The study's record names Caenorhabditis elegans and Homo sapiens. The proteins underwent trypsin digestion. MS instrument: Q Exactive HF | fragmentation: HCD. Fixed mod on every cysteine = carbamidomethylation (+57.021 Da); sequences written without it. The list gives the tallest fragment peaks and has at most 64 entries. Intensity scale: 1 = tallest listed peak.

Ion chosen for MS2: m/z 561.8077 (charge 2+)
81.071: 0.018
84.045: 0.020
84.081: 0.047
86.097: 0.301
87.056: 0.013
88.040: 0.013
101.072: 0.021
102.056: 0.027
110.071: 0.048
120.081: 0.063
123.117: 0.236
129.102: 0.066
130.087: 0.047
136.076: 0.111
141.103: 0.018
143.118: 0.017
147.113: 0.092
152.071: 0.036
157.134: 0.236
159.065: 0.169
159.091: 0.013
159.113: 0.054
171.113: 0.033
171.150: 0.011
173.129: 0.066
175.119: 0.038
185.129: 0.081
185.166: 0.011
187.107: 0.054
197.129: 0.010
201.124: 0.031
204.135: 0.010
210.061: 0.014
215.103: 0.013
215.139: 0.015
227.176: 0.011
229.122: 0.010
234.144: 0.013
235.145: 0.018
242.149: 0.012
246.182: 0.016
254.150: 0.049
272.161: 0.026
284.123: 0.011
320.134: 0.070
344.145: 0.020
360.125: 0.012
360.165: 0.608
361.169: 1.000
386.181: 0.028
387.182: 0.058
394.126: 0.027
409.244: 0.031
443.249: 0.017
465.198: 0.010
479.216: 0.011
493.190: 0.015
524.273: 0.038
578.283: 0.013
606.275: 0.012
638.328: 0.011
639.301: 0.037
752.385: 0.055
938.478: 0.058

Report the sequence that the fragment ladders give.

The precursor appears at m/z 561.8077 with charge 2+; its neutral mass is 1121.601 Da.

y ions, from the C-terminus, starting at water plus a proton (19.018):
y1 147.113: +128.095 = K
y2 246.182: +99.069 = V
y3 409.244: +163.062 = Y
y4 524.273: +115.029 = D
y5 639.301: +115.028 = tentatively D
y6 752.385: +113.084 = L/I
y? 938.478: +186.093 = perhaps W, or S + V (order unknown)
Last y -> MH+ (whole peptide): 184.13 = perhaps A + L/I (order unknown)

The b-ion series, read from the N-terminus, with a start of 1.007 (one proton):
b2 185.129: +184.122 = perhaps A + L/I (order unknown)
b3 272.161: +87.032 = S

From b 272.161, y 752.385 and the neutral mass: 99.07 = V

What the steps support is {184.122}SVL{115.028}DYVK; they leave the rest open. L is written for L/I.

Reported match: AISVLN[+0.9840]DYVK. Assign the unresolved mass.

AI accounts for the 184.122 gap (calc. 184.121).
N[+0.9840] accounts for the 115.028 gap (calc. 115.027).
The peptide's calculated mass is 1121.597 Da.

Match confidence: firm
Peaks accounted for: 86.10 is immonium L/I | 157.13 is a2 | 136.08 is immonium Y | 147.11 is y1 | 185.13 is b2 | 129.10 is y1-H2O | 938.48 is y8 | 752.39 is y6 | 254.15 is b3-H2O | 84.08 is immonium K-NH3 | 130.09 is y1-NH3 | 524.27 is y4 | 639.30 is y5 | 409.24 is y3 | 394.13 is int N[+0.9840]DY | 272.16 is b3 | 344.15 is int LN[+0.9840]D | 246.18 is y2 | 493.19 is int N[+0.9840]DYV | 88.04 is immonium D